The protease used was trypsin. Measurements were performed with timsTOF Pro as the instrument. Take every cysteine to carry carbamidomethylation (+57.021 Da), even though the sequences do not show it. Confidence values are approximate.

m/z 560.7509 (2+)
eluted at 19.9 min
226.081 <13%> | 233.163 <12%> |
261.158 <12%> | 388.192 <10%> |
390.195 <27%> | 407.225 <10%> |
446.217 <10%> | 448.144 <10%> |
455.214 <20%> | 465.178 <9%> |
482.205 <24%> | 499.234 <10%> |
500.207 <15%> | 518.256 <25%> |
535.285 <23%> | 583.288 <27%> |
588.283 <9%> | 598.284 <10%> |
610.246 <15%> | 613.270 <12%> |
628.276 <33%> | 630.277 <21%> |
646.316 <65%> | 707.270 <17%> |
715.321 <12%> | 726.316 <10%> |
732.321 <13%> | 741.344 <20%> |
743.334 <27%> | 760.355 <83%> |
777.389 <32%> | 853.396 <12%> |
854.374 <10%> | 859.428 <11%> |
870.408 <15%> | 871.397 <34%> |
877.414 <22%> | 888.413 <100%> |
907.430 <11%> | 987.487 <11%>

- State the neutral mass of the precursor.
  The neutral mass is 1119.487 Da, from (m/z − 1.00728) × 2.

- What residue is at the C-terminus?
  Aspartate (D).

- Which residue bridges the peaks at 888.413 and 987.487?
  Gap 99.074: valine (V), residue mass 99.068.

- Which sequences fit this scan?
  - DQFFHGVGVD (confidence 99%)

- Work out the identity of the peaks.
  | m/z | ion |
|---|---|
| 226.081 | b2-H2O |
| 446.217 | y5 |
| 583.288 | y6 |
| 732.321 | b6 |
| 859.428 | y8-H2O |
| 870.408 | b8-H2O |
| 871.397 | b8-NH3 |
| 877.414 | y8 |
| 888.413 | b8 |
| 987.487 | b9 |

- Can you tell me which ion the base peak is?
  m/z 888.413 is b8: the first 8 residues (DQFFHGVG), charge 1+.

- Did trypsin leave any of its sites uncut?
  Count: 0.

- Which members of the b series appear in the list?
  b6, b8 and b9.